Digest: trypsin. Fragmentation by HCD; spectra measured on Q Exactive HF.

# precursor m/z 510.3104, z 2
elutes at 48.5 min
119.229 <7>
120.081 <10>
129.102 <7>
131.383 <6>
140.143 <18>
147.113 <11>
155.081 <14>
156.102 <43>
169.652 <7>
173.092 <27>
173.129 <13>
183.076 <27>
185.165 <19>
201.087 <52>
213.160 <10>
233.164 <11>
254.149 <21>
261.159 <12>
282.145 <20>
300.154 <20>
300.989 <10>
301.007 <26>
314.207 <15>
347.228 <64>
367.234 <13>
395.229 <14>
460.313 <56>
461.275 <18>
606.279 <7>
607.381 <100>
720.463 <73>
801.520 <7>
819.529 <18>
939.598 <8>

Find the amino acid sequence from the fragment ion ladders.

Taking the precursor at m/z 510.3104 with its charge of 2+, we get a neutral mass of 1018.606 Da.

The y ladder begins at 19.018 (water plus a proton) and is read from the C-terminus:
y1 147.113: +128.095 = K
y 347.228: +200.115 = a gap (could be L/I + S, or T + V, in either order)
y 460.313: +113.085 = L/I
y 607.381: +147.068 = F
y 720.463: +113.082 = L/I
y 819.529: +99.066 = V
Taking the last y ion from MH+ leaves 200.08 = a gap (could be A + E, in either order)

The b ladder begins at 1.007 (a proton) and is read from the N-terminus:
b2 201.087: +200.080 = a gap (could be A + E, or C + P, in either order)
b3 300.154: +99.067 = V

What the steps support is [200.080 Da]VLFL[200.115 Da]K; they leave the rest open. L is written for L/I.

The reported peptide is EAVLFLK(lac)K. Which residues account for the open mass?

Gap 200.080 -> EA (200.080)
Gap 200.115 -> K(lac) (200.116)
Whole peptide: calculated 1018.606 Da, measured 1018.606.

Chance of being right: 90%
Identified fragments: 147.113 is y1 | 347.228 is y2 | 460.313 is y3 | 607.381 is y4 | 720.463 is y5 | 819.529 is y6 | 201.087 is b2 | 300.154 is b3 | 129.102 is y1-H2O | 183.076 is b2-H2O | 282.145 is b3-H2O | 395.229 is b4-H2O | 173.092 is a2 | 185.165 is internal-VL-CO | 213.160 is internal-VL | 233.164 is internal-LF-CO | 261.159 is internal-LF | 314.207 is internal-LK(lac) | 461.275 is internal-FLK(lac) | 120.081 is imm. F